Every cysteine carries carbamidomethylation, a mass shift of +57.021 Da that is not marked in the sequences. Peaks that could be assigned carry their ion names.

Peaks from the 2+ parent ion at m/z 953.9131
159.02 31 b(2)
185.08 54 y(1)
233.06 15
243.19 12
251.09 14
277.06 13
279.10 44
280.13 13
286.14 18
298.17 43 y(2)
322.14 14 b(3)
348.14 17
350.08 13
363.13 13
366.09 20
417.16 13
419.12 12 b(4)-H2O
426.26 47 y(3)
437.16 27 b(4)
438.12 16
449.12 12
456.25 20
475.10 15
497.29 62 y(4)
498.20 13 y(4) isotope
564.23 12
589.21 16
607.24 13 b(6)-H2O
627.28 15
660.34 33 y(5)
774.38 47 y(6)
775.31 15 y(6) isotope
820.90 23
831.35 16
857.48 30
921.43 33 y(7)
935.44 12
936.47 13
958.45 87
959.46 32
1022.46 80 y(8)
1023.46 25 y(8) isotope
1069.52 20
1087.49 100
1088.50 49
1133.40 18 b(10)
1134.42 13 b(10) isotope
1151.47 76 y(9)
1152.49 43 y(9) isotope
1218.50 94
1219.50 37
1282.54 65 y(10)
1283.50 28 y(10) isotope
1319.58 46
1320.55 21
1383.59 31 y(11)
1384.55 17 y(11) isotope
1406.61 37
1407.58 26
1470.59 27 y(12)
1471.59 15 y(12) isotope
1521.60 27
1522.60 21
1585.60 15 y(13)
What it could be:
* SAYDSTMETM(ox)NYAQIR(+10) (confidence 99%)
PTMs: oxidation on M10 and a heavy SILAC label on R16 | Bonds covered: 14 of 15 | Neutral mass: 1905.812 Da

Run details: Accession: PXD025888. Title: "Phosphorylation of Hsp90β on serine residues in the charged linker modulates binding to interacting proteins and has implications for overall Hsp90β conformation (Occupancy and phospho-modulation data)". The sample is from Homo sapiens. These spectra were measured on Orbitrap Fusion. Low-resolution MS/MS; allow 0.5 m/z on fragment masses.